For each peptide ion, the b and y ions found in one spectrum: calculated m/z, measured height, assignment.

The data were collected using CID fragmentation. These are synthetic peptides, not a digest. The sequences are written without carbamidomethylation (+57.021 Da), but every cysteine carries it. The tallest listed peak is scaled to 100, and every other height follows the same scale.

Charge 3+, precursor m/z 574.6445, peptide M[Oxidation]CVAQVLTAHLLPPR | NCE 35
175.12 <2> y(1)
185.12 <1> y(3)++
241.66 <1> y(4)++
272.17 <1> y(2)
298.20 <4> y(5)++
308.07 <19> b(2)
366.73 <10> y(6)++
369.22 <39> y(3)
402.25 <5> y(7)++
407.14 <27> b(3)
452.77 <14> y(8)++
478.18 <5> b(4)
482.31 <16> y(4)
509.31 <13> y(9)++
558.85 <24> y(10)++
564.27 <12> b(10)++
595.39 <12> y(5)
606.24 <4> b(5)
620.81 <16> b(11)++
622.88 <16> y(11)++
658.40 <100> y(12)++
677.35 <6> b(12)++
705.31 <3> b(6)
707.93 <68> y(13)++
725.88 <1> b(13)++
732.45 <8> y(6)
774.41 <1> b(14)++
787.95 <14> y(14)++
803.49 <3> y(7)
818.39 <2> b(7)
904.54 <6> y(8)
919.44 <1> b(8)
990.47 <1> b(9)
1017.62 <3> y(9)
1116.69 <1> y(10)
1127.53 <1> b(10)

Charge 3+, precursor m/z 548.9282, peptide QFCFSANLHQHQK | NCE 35
270.65 <4> y(4)++
275.17 <4> y(2)
276.13 <7> b(2)
339.18 <2> y(5)++
412.23 <3> y(3)
436.16 <2> b(3)
452.74 <8> y(7)++
488.26 <25> y(8)++
531.78 <97> y(9)++
540.29 <17> y(4)
583.23 <1> b(4)
605.31 <100> y(10)++
617.28 <1> b(10)++
677.35 <7> y(5)
685.33 <51> y(11)++
685.81 <51> b(11)++
741.30 <6> b(6)
749.84 <4> b(12)++
758.86 <3> y(12)++
790.43 <1> y(6)
855.35 <2> b(7)
968.43 <1> b(8)
975.51 <1> y(8)
1062.54 <1> y(9)

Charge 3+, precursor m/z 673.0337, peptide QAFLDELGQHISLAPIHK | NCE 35
199.13 <1> y(3)++
200.10 <4> b(2)
247.66 <1> y(4)++
283.18 <1> y(5)++
284.17 <2> y(2)
347.17 <5> b(3)
383.23 <2> y(7)++
397.26 <2> y(3)
460.26 <2> b(4)
494.31 <20> y(4)
508.31 <14> y(9)++
565.35 <19> y(5)
570.28 <5> b(10)++
572.34 <5> y(10)++
575.28 <3> b(5)
600.85 <41> y(11)++
657.39 <49> y(12)++
678.43 <6> y(6)
704.33 <2> b(6)
721.91 <49> y(13)++
762.40 <6> b(14)++
765.46 <34> y(7)
779.42 <100> y(14)++
810.92 <4> b(15)++
817.41 <5> b(7)
835.96 <33> y(15)++
867.46 <3> b(16)++
878.55 <12> y(8)
909.50 <65> y(16)++
935.99 <4> b(17)++
945.02 <6> y(17)++
1002.49 <3> b(9)
1015.60 <2> y(9)
1139.55 <1> b(10)
1143.66 <1> y(10)
1200.68 <1> y(11)
1313.77 <1> y(12)

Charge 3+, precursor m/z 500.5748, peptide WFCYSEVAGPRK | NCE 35
147.11 <1> y(1)
200.64 <1> y(3)++
229.15 <3> y(4)++
264.67 <5> y(5)++
303.21 <1> y(2)
314.20 <14> y(6)++
334.15 <10> b(2)
378.72 <2> y(7)++
400.27 <5> y(3)
422.24 <6> y(8)++
457.29 <15> y(4)
494.19 <10> b(3)
503.77 <6> y(9)++
528.33 <15> y(5)
583.78 <100> y(10)++
627.39 <4> y(6)
657.25 <53> b(4)
657.32 <53> y(11)++
677.31 <12> b(11)++
744.28 <1> b(5)
756.44 <1> y(7)
843.47 <1> y(8)
873.32 <3> b(6)
972.39 <1> b(7)
1006.53 <1> y(9)

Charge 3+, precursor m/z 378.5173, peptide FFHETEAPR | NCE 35
172.11 <5> y(3)++
175.12 <10> y(1)
236.63 <1> y(4)++
272.17 <93> y(2)
287.15 <8> y(5)++
295.14 <9> b(2)
331.65 <18> b(5)++
343.21 <100> y(3)
351.67 <4> y(6)++
420.20 <33> y(7)++
432.20 <43> b(3)
472.25 <44> y(4)
480.22 <1> b(8)++
561.25 <8> b(4)
573.30 <10> y(5)
662.29 <7> b(5)
702.34 <8> y(6)
791.34 <7> b(6)
839.40 <1> y(7)
862.37 <1> b(7)

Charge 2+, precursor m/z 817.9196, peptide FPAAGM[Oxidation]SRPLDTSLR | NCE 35
245.13 <1> b(2)
288.20 <2> y(2)
316.17 <1> b(3)
375.24 <2> y(3)
387.20 <1> b(4)
401.23 <1> y(7)++
444.22 <2> b(5)
476.28 <100> y(4)
479.28 <1> y(8)++
580.28 <1> b(11)++
591.26 <5> b(6)
591.31 <5> y(5)
596.31 <4> y(10)++
660.34 <4> y(12)++
674.32 <2> b(13)++
678.29 <2> b(7)
695.86 <7> y(13)++
704.39 <6> y(6)
801.45 <17> y(7)
834.39 <5> b(8)
957.55 <1> y(8)
1044.53 <3> b(10)
1044.58 <3> y(9)
1159.56 <67> b(11)
1191.61 <1> y(10)
1260.60 <2> b(12)
1319.67 <1> y(12)
1347.64 <1> b(13)
1390.71 <1> y(13)
1460.72 <6> b(14)
1487.76 <2> y(14)

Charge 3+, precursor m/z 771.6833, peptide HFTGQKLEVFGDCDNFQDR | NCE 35
283.14 <1> y(4)++
285.13 <18> b(2)
286.13 <2> b(5)++
290.15 <3> y(2)
350.18 <1> b(6)++
386.18 <3> b(3)
397.68 <5> y(6)++
406.72 <3> b(7)++
418.20 <7> y(3)
443.20 <2> b(4)
471.25 <5> b(8)++
477.69 <2> y(7)++
520.78 <9> b(9)++
535.20 <4> y(8)++
563.71 <2> y(9)++
565.27 <8> y(4)
571.26 <17> b(5)
594.31 <17> b(10)++
622.82 <6> b(11)++
637.25 <15> y(10)++
679.32 <27> y(5)
680.34 <35> b(12)++
686.78 <10> y(11)++
699.36 <10> b(6)
751.30 <34> y(12)++
760.35 <32> b(13)++
794.34 <17> y(6)
812.44 <5> b(7)
817.87 <23> b(14)++
871.89 <4> y(14)++
874.89 <4> b(15)++
935.92 <5> y(15)++
941.48 <8> b(8)
948.42 <7> b(16)++
954.37 <28> y(7)
964.43 <23> y(16)++
1012.45 <4> b(17)++
1014.96 <100> y(17)++
1040.55 <8> b(9)
1069.40 <17> y(8)
1126.42 <47> y(9)
1187.62 <4> b(10)
1244.64 <1> b(11)
1273.49 <28> y(10)
1359.67 <2> b(12)
1372.56 <10> y(11)
1501.60 <4> y(12)
1614.69 <2> y(13)
1634.73 <1> b(14)
1742.78 <1> y(14)

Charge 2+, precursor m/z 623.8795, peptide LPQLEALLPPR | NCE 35
175.12 <1> y(1)
211.14 <1> b(2)
272.17 <2> y(2)
298.20 <1> y(5)++
339.20 <6> b(3)
369.22 <100> y(3)
398.24 <1> y(7)++
452.29 <4> b(4)
454.78 <1> y(8)++
482.31 <21> y(4)
518.81 <3> y(9)++
567.34 <40> y(10)++
581.33 <8> b(5)
595.39 <13> y(5)
652.37 <9> b(6)
666.43 <17> y(6)
765.45 <28> b(7)
795.47 <17> y(7)
878.53 <62> b(8)
908.56 <12> y(8)
975.59 <1> b(9)
1036.61 <8> y(9)
1072.64 <1> b(10)
1133.67 <1> y(10)

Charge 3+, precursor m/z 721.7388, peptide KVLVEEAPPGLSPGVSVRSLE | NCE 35
220.67 <1> b(4)++
228.17 <1> b(2)
261.14 <1> y(2)
285.19 <1> b(5)++
341.25 <2> b(3)
345.69 <1> y(6)++
348.18 <1> y(3)
349.71 <1> b(6)++
395.23 <1> y(7)++
433.75 <2> b(8)++
440.32 <5> b(4)
472.26 <100> y(9)++
482.28 <1> b(9)++
504.28 <9> y(4)
510.79 <3> b(10)++
515.78 <39> y(10)++
567.33 <8> b(11)++
569.37 <3> b(5)
572.32 <2> y(11)++
600.83 <1> y(12)++
603.35 <10> y(5)
610.85 <42> b(12)++
649.36 <4> y(13)++
659.37 <7> b(13)++
687.89 <8> b(14)++
690.38 <34> y(6)
697.89 <24> y(14)++
698.41 <24> b(6)
733.40 <2> y(15)++
737.42 <17> b(15)++
769.45 <26> b(7)
780.94 <6> b(16)++
789.45 <9> y(7)
797.93 <2> y(16)++
830.47 <7> b(17)++
846.47 <16> y(8)
862.45 <7> y(17)++
866.50 <3> b(8)
908.52 <12> b(18)++
911.98 <2> y(18)++
943.52 <69> y(9)
952.04 <13> b(19)++
963.55 <1> b(9)
968.52 <2> y(19)++
1008.58 <49> b(20)++
1020.57 <4> b(10)
1030.55 <15> y(10)
1133.66 <17> b(11)
1143.64 <1> y(11)
1200.66 <1> y(12)
1220.69 <41> b(12)
1297.71 <1> y(13)
1374.76 <1> b(14)
1394.76 <1> y(14)
1473.83 <1> b(15)

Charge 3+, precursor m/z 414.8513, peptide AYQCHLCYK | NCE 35
147.11 <2> y(1)
235.11 <15> b(2)
292.15 <1> y(4)++
310.18 <1> y(2)
330.63 <1> b(5)++
360.68 <3> y(5)++
363.17 <2> b(3)
387.17 <2> b(6)++
440.69 <21> y(6)++
467.19 <1> b(7)++
470.21 <1> y(3)
504.72 <100> y(7)++
523.20 <1> b(4)
548.72 <1> b(8)++
583.29 <2> y(4)
586.25 <22> y(8)++
660.26 <1> b(5)
720.35 <1> y(5)
773.34 <1> b(6)
880.38 <1> y(6)
933.37 <1> b(7)

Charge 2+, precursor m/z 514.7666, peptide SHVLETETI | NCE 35
219.13 <1> b(4)++
225.10 <4> b(2)
233.15 <54> y(2)
324.17 <6> b(3)
334.17 <1> b(6)++
362.19 <11> y(3)
398.70 <3> b(7)++
437.25 <14> b(4)
449.22 <100> b(8)++
463.24 <36> y(4)
471.25 <3> y(8)++
566.29 <55> b(5)
592.28 <9> y(5)
667.34 <20> b(6)
705.37 <4> y(6)
796.38 <99> b(7)
804.43 <2> y(7)
897.43 <97> b(8)
941.49 <1> y(8)